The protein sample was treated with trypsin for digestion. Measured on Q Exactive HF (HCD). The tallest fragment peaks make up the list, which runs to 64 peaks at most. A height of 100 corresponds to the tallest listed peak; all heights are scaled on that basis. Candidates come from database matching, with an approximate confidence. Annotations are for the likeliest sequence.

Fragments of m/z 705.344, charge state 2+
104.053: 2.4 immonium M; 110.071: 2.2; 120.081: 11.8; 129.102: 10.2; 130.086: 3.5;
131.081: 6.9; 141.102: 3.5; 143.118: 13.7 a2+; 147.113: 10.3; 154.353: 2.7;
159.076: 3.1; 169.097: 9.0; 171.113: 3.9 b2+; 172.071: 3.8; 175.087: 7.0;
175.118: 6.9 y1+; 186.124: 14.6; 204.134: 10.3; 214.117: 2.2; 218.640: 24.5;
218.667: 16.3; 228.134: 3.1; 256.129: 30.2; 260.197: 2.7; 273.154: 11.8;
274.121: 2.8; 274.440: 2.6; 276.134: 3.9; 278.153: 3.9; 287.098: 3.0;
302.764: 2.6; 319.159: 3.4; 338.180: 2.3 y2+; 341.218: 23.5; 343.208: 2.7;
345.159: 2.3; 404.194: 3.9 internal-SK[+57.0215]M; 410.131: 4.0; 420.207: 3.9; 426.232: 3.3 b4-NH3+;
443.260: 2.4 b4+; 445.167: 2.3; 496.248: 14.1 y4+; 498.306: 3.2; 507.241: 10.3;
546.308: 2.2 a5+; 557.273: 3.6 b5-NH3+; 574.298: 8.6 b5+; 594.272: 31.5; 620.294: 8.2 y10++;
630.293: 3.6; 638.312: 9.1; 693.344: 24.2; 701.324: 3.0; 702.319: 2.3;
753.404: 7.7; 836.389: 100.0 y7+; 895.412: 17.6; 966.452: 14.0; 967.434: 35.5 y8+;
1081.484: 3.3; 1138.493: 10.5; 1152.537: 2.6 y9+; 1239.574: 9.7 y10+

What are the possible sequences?
AVSK[+57.0215]MPQDASYR (probable)

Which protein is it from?
NADH dehydrogenase (Ubiquinone) 13 kDa B subunit (ND-13B, Q9VTB4), residues 34 to 45.

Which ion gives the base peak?
mz=836.389; ion=y7+; description=the last 7 residues (PQDASYR), charge 1+

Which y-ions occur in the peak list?
y1, y2, y4, y7, y8, y9 and y10.